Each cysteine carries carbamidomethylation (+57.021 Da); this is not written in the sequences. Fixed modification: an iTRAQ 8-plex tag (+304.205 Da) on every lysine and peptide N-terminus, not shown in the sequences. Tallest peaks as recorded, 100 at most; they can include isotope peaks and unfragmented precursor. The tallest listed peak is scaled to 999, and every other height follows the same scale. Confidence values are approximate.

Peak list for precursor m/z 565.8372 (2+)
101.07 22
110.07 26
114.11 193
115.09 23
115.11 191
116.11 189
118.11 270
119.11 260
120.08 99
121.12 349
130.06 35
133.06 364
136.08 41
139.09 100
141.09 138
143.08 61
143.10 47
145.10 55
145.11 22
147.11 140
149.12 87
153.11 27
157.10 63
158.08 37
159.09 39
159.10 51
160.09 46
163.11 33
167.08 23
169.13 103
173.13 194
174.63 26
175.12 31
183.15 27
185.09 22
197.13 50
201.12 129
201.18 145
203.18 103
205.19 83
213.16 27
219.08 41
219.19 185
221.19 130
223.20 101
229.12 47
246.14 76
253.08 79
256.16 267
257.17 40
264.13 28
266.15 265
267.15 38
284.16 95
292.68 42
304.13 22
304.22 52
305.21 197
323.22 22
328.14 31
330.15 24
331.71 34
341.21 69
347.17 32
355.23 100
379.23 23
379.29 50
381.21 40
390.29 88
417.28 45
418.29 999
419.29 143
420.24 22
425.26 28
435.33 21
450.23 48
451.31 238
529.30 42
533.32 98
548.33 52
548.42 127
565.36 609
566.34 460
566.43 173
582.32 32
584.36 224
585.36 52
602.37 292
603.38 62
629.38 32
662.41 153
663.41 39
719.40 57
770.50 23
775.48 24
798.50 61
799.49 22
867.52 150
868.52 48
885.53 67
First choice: LPSPVSLN [95%]
PTMs: only the fixed ones; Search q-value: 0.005; Order taken from the database: P2-S3, P4-V5
Assignments:
reporter ion	114.11
reporter ion	115.11
reporter ion	116.11
reporter ion	118.11
reporter ion	119.11
reporter ion	121.12
y1	133.06
y2-NH3	229.12
y2	246.14
internal SPV-H2O	266.15
internal SPV-H2O M+1	267.15
internal SPV	284.16
a1	390.29
b1	418.29
b1 M+1	419.29
y5	529.30
b3-H2O	584.36
b3-H2O M+1	585.36
b3	602.37
b3 M+1	603.38
a5	770.50
b5	798.50
b6-H2O	867.52
b6-H2O M+1	868.52
b6	885.53

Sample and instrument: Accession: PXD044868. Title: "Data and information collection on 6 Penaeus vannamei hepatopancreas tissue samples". Sampled organism(s): Penaeus vannamei. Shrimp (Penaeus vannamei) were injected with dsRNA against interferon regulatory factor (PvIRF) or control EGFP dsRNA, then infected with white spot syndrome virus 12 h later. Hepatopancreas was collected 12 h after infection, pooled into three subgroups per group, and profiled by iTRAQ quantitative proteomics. Recorded for this sample: material: hepatopancreas; treatment: white spot syndrome virus infection; time: 12 h post infection. Enzyme used for proteolysis: trypsin. MS instrument: Q Exactive HF.